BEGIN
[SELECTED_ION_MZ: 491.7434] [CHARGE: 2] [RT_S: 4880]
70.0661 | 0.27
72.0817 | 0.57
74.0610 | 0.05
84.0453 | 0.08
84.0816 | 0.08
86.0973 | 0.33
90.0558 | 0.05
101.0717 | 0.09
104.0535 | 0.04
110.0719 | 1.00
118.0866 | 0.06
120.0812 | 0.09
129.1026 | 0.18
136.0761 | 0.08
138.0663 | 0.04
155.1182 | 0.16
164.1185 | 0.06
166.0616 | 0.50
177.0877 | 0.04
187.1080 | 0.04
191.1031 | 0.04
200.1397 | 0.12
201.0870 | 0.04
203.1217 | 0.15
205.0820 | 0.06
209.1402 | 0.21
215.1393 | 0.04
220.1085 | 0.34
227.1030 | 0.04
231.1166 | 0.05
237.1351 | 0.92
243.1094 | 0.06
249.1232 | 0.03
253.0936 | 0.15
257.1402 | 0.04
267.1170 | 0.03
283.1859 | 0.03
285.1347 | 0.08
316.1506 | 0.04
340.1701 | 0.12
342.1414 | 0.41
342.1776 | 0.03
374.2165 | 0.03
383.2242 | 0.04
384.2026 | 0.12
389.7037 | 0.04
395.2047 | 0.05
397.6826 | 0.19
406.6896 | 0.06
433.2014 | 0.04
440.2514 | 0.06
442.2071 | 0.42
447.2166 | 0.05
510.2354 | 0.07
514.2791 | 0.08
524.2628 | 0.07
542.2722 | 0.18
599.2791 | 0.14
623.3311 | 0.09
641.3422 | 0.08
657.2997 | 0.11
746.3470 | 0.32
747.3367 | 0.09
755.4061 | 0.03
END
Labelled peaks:
y1 90.06
y2 205.08
y3 342.14
y6 599.28
y7 746.35
y8^2 442.21
b2 237.14
b3 384.20
b6 641.34
b7^2 389.70
b8^2 447.22
y8-H2O^2 433.20
b6-H2O 623.33
a2 209.14
internal HD 253.09
internal HF-CO 257.14
internal HF 285.13
internal GSIH 395.20
imm(V) 72.08
imm(L/I) 86.10
imm(H) 110.07
imm(F) 120.08
Suggested sequence: VHFGSIHDA, very high
Modifications: none
Monoisotopic mass: 981.4668 Da
Bonds covered: 6 of 8
Protein's organism: Homo sapiens
Residues the ladder does not order: G4-I6

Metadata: The sample analysed here came from Homo sapiens. The sample: material: glioblastoma cell line cells. Fragment ions were generated by HCD.